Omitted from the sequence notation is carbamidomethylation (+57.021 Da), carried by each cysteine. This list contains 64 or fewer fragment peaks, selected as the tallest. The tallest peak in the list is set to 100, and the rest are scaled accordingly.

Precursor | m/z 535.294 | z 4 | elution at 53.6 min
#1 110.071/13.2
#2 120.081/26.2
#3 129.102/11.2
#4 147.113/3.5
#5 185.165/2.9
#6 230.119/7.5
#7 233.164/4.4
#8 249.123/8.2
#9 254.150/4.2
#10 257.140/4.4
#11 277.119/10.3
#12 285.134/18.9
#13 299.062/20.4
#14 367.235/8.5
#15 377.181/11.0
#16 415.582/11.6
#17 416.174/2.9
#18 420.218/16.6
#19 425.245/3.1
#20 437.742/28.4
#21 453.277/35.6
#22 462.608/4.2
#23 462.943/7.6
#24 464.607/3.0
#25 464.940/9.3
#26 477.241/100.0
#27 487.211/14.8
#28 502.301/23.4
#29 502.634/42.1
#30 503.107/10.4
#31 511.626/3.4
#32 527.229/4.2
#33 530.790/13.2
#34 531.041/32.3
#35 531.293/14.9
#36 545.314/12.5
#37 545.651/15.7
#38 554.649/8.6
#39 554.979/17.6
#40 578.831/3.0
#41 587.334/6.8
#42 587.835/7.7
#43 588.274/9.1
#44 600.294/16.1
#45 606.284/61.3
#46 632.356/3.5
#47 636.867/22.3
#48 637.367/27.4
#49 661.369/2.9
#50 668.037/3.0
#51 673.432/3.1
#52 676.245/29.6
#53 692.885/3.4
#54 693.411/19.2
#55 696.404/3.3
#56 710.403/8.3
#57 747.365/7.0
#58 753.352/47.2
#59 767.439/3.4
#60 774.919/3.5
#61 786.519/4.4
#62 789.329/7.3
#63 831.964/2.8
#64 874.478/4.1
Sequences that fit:
#1 HFMAIFKGKLVIFEGGTSR - 99%
Formula: C100H156N26O24S
Calculated mass: 2137.1507 Da
Share of listed intensity explained: 61%
Cleavages seen: 13 of 18
Identified fragments: 420.218 = y4, 477.241 = y5, 606.284 = y6, 753.352 = y7, 377.181 = y7++, 632.356 = y12++, 696.404 = y13++, 464.607 = y13+++, 285.134 = b2, 416.174 = b3, 487.211 = b4, 600.294 = b5, 747.365 = b6, 530.790 = b9++, 587.334 = b10++, 636.867 = b11++, 693.411 = b12++, 462.608 = b12+++, 511.626 = b13+++, 554.649 = b14+++, 230.119 = y5-H2O++, 588.274 = y6-H2O, 257.140 = a2, 531.041 = p-NH3++++, 249.123 = internal FE-CO, 277.119 = internal FE, 110.071 = immonium H, 120.081 = immonium F, 531.293 = p-NH3++++ 13C, 587.835 = b10++ 13C, 637.367 = b11++ 13C

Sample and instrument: The sample comes from Homo sapiens. Digestion was done with trypsin. Fragmentation method: HCD.